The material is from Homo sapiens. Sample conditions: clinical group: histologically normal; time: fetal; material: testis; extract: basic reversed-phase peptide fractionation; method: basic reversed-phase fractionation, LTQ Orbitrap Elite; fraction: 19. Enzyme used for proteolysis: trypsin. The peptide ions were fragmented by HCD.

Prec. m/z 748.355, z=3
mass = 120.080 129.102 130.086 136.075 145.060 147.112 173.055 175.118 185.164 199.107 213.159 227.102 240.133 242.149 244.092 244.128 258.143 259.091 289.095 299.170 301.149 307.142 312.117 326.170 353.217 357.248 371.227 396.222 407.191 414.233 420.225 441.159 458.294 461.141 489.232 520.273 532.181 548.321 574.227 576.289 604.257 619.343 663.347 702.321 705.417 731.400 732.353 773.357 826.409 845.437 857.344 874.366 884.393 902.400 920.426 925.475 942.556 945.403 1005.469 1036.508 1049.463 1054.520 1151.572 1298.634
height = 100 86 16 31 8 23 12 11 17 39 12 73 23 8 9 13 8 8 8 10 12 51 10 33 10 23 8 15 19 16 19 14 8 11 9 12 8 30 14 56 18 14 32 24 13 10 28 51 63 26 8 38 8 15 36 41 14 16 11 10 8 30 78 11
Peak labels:
147.112,y1
307.142,y2
420.225,y3
548.321,y4
663.347,y5
826.409,y6
925.475,y7
1054.520,y8
1151.572,y9
576.289,y9^2
1298.634,y10
173.055,b1
301.149,b2
414.233,b3
874.366,b7
945.403,b8
129.102,y1-18
130.086,y1-17
1036.508,y8-18
396.222,b3-18
199.107,b3-17^2
857.344,b7-17
145.060,a1
227.102,PE internal
244.092,QD internal
244.128,DK internal
289.095,C[Carbamidomethyl]Q internal
326.170,PEV internal
407.191,YDK internal
461.141,GC[Carbamidomethyl]QD internal
489.232,PEVY internal
520.273,YDKI internal
604.257,PEVYD internal
732.353,PEVYDK internal
120.080,imm(F)
136.075,imm(Y)
Top hit: [Carbamyl]-EKLGC[Carbamidomethyl]QDAFPEVYDKIC[Carbamidomethyl]K - near certain, 99%
PTMs: carbamylation on the N-terminus, carbamidomethylation on C5 and carbamidomethylation on C17
Molecular formula: C97H151N25O32S2
Monoisotopic mass: 2242.0398 Da
Protein: Delta(24)-sterol reductase (DHCR24, Q15392)
Protein's organism: Homo sapiens
Neutral mass: 2242.043 Da
Stretches of unproven order: G4-D7